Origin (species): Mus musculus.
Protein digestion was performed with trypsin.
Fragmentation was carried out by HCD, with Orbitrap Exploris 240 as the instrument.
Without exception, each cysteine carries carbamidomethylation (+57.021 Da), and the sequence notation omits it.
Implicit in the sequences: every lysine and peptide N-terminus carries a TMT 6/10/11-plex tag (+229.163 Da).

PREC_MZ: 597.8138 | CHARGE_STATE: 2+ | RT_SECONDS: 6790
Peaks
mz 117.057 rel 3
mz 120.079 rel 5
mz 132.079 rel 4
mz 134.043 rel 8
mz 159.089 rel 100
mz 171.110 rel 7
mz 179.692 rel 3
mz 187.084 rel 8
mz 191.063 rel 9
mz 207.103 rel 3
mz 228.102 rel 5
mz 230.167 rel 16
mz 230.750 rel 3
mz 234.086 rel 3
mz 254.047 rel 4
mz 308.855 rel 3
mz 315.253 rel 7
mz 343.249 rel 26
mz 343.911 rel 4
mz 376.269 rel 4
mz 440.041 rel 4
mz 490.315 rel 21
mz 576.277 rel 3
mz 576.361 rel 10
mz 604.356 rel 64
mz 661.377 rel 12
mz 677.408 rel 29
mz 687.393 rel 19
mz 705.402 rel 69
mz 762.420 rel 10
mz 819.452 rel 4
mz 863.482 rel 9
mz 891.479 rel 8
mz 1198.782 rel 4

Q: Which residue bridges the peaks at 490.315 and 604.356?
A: Delta = 114.041; match: asparagine (N) (residue mass 114.043).

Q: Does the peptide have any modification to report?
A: No modifications to list.

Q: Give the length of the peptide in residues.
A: The peptide is 8 residues long.

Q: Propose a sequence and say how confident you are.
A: IFNTWLGD
Est. probability: 0.99
Lower-ranked matches: nothing close

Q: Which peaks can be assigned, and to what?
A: 134.043 [y1], 191.063 [y2], 343.249 [b1], 490.315 [b2], 604.356 [b3], 705.402 [b4], 891.479 [b5], 687.393 [b4-H2O], 315.253 [a1], 576.361 [a3], 677.408 [a4], 863.482 [a5], 171.110 [internal-LG], 120.079 [F immonium], 159.089 [W immonium], 230.167 [whole tag]

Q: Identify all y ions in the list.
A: y1 and y2.

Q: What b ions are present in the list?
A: b1, b2, b3, b4 and b5.

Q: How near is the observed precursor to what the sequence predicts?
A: Calc. m/z 597.8215, error -12.8 ppm.

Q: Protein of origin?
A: 4-aminobutyrate aminotransferase, mitochondrial (Abat, P61922), residues 378 to 385.